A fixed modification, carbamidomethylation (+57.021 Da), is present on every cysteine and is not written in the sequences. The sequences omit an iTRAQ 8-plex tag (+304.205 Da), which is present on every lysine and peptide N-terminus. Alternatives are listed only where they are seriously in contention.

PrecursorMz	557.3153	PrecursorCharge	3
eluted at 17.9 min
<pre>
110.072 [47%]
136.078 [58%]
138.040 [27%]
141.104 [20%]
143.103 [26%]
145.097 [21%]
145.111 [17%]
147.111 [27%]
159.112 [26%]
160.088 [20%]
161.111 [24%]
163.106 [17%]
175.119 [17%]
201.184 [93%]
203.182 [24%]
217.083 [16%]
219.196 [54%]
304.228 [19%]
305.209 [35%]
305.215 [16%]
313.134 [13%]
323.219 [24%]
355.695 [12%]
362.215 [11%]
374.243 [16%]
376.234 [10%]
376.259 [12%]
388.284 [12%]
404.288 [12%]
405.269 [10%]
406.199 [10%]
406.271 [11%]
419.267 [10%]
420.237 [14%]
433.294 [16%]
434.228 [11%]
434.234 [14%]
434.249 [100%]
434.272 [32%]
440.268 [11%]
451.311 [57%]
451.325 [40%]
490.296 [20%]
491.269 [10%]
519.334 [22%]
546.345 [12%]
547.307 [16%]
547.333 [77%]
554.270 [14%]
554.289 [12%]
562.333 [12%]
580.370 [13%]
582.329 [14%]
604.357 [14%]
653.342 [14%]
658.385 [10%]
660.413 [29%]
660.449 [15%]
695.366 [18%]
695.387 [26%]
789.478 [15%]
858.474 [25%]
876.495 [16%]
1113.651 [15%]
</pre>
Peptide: EIIESVDEK
Confidence: 0.99
PTMs: only the fixed ones; Molecular formula: C59[13C]14H124N16[15N]2O25; Calculated mass: 1668.9395 Da; Error: -9.3 ppm; Intensity explained: 26%; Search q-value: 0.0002; Protein match: Bet v I/Major latex protein domain-containing protein (Ahy_B08g090121, A0A444XZI9); Protein positions: 72-80; Organism: Arachis hypogaea; Neutral mass: 1668.924 Da; Order not fixed by the main ion series: none
Fragment annotation: 434.249 is b1+, 547.333 is b2+, 451.325 is y1+, 660.413 is b3+, 695.387 is y3+, 858.474 is b5-H2O+, 519.334 is a2+, 876.495 is b5+, 305.215 is whole tag, 789.478 is b4+, 580.370 is y2+

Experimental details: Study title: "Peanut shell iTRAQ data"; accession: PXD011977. The sample originates from Arachis hypogaea. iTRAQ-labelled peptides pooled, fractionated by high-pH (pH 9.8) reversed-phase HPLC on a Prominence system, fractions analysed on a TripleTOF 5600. For digestion, trypsin was used. Analysis was carried out on TripleTOF 5600.